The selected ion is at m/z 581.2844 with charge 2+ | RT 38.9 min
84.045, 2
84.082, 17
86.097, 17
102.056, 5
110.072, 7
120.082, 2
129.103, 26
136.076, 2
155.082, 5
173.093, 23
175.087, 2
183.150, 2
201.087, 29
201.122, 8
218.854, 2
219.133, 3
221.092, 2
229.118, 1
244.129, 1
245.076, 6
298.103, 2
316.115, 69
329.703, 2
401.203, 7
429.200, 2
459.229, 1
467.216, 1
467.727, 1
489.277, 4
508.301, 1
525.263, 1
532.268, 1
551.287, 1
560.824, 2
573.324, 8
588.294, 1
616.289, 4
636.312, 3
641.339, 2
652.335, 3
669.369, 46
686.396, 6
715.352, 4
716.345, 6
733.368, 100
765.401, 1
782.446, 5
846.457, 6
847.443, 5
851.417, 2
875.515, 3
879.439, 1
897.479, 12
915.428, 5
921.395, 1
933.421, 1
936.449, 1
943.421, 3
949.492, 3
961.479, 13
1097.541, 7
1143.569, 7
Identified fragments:
| m/z | ion |
|---|---|
| 219.133 | y2 +TV |
| 489.277 | y4 +RN |
| 636.312 | y5 +M[Oxidation] |
| 733.368 | y6 +P |
| 846.457 | y7 +L |
| 961.479 | y8 +D |
| 201.087 | b2 +AE |
| 316.115 | b3 +D |
| 429.200 | b4 +L |
| 943.421 | b8 |
| 201.122 | y2-H2O |
| 669.369 | y6-CH4SO |
| 715.352 | y6-H2O |
| 716.345 | y6-NH3 |
| 897.479 | y8-CH4SO |
| 298.103 | b3-H2O |
| 879.439 | b8-CH4SO |
| 173.093 | a2 |
| 401.203 | a4 |
| 229.118 | int(DL) |
| 245.076 | int(ED) |
| 616.289 | int(PM[Oxidation]RNT) |
| 84.045 | imm. E-H2O |
| 86.097 | imm. L/I |
| 102.056 | imm. E |
Peptide call: AEDLPM[Oxidation]RNTV (confidence 0.99)
Modified residues: oxidation on M6 | Calculated monoisotopic mass: 1160.5496 Da | Precursor mass error: +4.0 ppm | Share of listed intensity explained: 73% | Backbone bonds with an ion: 6 of 9 | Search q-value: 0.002 | Protein: Leucine-rich repeat-containing protein 14 (LRRC14, Q15048) | Protein positions: 202-211 | Species: Homo sapiens | Neutral mass: 1160.554 Da | Order not shown by the fragments: A1-E2, R7-N8, T9-V10

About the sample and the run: The sample was obtained from Homo sapiens. Recorded for this sample: extract: MHC class I immunoprecipitated peptides. The peptides were analyzed without enzymatic digestion. Acquired on orbitrap.